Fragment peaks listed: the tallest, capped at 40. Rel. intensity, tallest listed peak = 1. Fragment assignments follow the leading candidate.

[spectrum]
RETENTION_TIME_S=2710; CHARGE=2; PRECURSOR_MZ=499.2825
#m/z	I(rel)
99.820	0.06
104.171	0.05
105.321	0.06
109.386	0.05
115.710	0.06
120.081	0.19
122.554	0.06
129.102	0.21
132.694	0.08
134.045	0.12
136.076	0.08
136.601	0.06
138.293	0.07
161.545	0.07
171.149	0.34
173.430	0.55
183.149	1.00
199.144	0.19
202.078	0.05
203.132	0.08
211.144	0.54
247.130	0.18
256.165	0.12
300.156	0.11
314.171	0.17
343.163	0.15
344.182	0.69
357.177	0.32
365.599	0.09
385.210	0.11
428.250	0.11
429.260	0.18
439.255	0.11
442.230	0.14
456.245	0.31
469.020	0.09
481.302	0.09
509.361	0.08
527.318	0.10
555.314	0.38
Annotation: 134.045 [y1], 171.149 [a2], 199.144 [b2], 247.130 [y2], 300.156 [internal-DAL], 314.171 [b3], 344.182 [y3], 357.177 [internal-DALG], 385.210 [b4], 527.318 [a6], 555.314 [b6]
Proposed peptide: VVDALGVPID (0.98)
Theoretical neutral mass: 996.5492 Da | Mass error: +1.3 ppm | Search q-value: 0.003 | From protein: ATP synthase subunit alpha, mitochondrial (ATPA, Q06735) | Position in protein: 109-118 | Protein's organism: Beta vulgaris | Order taken from the database: L5-G6

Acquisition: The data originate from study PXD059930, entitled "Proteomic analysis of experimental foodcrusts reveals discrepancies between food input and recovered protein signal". Peptides were produced with trypsin as the protease. How were the spectra acquired? On Orbitrap Fusion, using HCD.